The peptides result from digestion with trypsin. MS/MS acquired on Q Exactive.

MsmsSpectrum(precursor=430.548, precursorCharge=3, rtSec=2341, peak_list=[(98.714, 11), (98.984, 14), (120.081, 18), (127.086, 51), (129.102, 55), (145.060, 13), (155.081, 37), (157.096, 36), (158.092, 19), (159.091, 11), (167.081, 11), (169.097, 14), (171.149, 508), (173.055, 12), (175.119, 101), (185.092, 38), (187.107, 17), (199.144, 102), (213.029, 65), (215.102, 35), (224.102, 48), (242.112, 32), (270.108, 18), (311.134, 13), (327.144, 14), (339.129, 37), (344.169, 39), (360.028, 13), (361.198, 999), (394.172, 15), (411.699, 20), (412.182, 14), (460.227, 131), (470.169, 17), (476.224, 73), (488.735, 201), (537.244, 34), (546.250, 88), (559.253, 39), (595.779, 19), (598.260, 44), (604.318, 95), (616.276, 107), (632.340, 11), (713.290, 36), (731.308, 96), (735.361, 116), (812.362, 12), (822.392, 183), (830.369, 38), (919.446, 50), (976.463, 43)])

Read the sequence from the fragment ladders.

The neutral mass is 1288.622 Da for the 3+ precursor at m/z 430.548.

Reading from the C-terminal end, the y series starts at water plus a proton (19.018):
y1 175.119: +156.101 = R
y2 361.198: +186.079 = W
y3 476.224: +115.026 = D
y4 604.318: +128.094 = K
y5 735.361: +131.043 = M
y6 822.392: +87.031 = S
y7 919.446: +97.054 = P
y8 976.463: +57.017 = G
Going from the last y ion to the whole peptide (MH+): 313.17 = a gap (residues unknown)

Partial sequence: [gap 313.17]GPSMKDWR.

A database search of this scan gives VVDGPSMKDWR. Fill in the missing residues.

VVD weighs 313.164, for the gap of 313.17.
Whole peptide: calculated 1288.623 Da, measured 1288.622.

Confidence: very high
Fragment matches:
127.09 → int. GP-28
145.06 → int. DG-28
155.08 → int. GP
157.10 → int. PS-28
158.09 → y1-17
159.09 → imm. W
167.08 → int. PS-18
171.15 → a2
173.06 → int. DG
175.12 → y1
185.09 → int. PS
187.11 → int. VD-28
199.14 → b2
215.10 → int. VD
224.10 → int. GPS-18
242.11 → int. GPS
270.11 → int. DGP
344.17 → y2-17
361.20 → y2
411.70 → y6^2
460.23 → y7^2
476.22 → y3
488.74 → y8^2
537.24 → y9-18^2
546.25 → y9^2
559.25 → int. PSMKD
595.78 → y10^2
604.32 → y4
735.36 → y5
822.39 → y6
919.45 → y7
976.46 → y8